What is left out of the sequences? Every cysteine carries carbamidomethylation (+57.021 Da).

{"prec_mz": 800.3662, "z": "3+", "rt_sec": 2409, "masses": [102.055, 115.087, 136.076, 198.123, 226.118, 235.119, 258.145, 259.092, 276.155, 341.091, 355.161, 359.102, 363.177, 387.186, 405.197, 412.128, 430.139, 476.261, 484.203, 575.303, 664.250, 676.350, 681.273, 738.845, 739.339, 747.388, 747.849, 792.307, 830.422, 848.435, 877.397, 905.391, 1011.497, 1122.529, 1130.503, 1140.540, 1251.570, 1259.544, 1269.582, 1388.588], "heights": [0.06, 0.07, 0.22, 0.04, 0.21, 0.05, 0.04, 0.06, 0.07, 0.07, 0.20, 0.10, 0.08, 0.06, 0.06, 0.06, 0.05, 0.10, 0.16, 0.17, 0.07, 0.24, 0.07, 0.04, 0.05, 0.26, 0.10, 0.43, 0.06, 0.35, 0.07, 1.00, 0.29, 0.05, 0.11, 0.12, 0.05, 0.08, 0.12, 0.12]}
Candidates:
#1 CN[Ammonia-loss]TAPHQIPQEEYTATGLEEK (75%)
#2 something unlisted (25%)
Fragment matches:
  276.155 y2 +EK
  405.197 y3 +E
  575.303 y5 +GL
  676.350 y6 +T
  747.388 y7 +A
  848.435 y8 +T
  1011.497 y9 +Y
  1140.540 y10 +E
  1269.582 y11 +E
  747.849 y13(2+) +PQ
  359.102 b3 +CN[Ammonia-loss]T
  430.139 b4 +A
  664.250 b6 +PH
  792.307 b7 +Q
  905.391 b8 +I
  1130.503 b10 +PQ
  1259.544 b11 +E
  1388.588 b12 +E
  258.145 y2-H2O
  387.186 y3-H2O
  830.422 y8-H2O
  1122.529 y10-H2O
  1251.570 y11-H2O
  738.845 y13-H2O(2+)
  739.339 y13-NH3(2+)
  341.091 b3-H2O
  412.128 b4-H2O
  877.397 a8
  198.123 int PQ-CO
  226.118 int PQ
  235.119 int PH
  259.092 int EE
  355.161 int PQE
  363.177 int PHQ
  476.261 int PHQI
  484.203 int PQEE
  102.055 imm E
  136.076 imm Y

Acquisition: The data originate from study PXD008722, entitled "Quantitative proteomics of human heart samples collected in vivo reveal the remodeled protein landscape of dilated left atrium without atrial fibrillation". The sample under study is from Homo sapiens. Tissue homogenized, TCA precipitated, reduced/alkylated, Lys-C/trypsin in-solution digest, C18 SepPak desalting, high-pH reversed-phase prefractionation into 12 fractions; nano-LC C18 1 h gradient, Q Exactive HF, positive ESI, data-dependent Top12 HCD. Recorded for this sample: material: right atrium biopsy; clinical group: mitral valve regurgitation; fraction: 4. Peptides were produced with trypsin as the protease. How were the ions fragmented? By HCD.